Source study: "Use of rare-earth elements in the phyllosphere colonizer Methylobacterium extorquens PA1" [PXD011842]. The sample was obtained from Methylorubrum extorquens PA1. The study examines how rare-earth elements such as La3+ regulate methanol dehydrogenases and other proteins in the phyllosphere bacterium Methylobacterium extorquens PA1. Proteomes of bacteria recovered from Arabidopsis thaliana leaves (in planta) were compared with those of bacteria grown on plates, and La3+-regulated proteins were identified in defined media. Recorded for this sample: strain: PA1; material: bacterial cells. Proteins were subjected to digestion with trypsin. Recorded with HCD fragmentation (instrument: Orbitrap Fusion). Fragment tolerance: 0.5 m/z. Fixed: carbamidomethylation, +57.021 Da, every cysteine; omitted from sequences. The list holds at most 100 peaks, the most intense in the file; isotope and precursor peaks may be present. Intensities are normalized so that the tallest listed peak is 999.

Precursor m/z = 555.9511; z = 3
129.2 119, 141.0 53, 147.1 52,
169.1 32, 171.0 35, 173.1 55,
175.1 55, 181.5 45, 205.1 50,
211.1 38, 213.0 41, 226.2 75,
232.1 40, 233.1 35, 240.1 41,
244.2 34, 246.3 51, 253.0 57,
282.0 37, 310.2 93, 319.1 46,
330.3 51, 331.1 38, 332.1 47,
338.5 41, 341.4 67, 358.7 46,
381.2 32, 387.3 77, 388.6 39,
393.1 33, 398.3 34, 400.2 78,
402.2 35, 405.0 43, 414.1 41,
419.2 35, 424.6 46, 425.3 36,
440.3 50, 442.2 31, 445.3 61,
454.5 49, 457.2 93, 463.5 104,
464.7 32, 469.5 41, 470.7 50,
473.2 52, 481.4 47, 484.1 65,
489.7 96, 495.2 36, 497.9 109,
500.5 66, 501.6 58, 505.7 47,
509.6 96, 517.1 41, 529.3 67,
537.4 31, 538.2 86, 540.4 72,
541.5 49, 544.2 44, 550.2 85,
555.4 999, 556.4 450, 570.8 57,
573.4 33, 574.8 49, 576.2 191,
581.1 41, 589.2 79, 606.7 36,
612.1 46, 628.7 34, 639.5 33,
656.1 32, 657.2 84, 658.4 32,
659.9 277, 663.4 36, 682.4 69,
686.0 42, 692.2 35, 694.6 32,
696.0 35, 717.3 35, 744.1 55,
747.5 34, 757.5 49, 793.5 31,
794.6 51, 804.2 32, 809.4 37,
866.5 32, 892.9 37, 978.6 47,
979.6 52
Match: MTDPAATPAQPKPNAR
ID confidence: 0.99
Alternatives: none
Modified residues: none
Chemical formula: C70H116N22O23S
Mass error: +0.6 ppm
Residues the ladder does not order: M1-T2, P8-Q10, P11-K12, P13-N14
Peak assignments: y1+ 175.1 | a2+ 205.1 | y2+ 246.3 | b4+ 445.3 | y4+ 457.2 | y9++ 489.7 | y10++ 540.4 | precursor-H2O+++ 550.2 | y11++ 576.2 | y13++ 659.9 | y6+ 682.4 | y14++ 717.3 | y9+ 978.6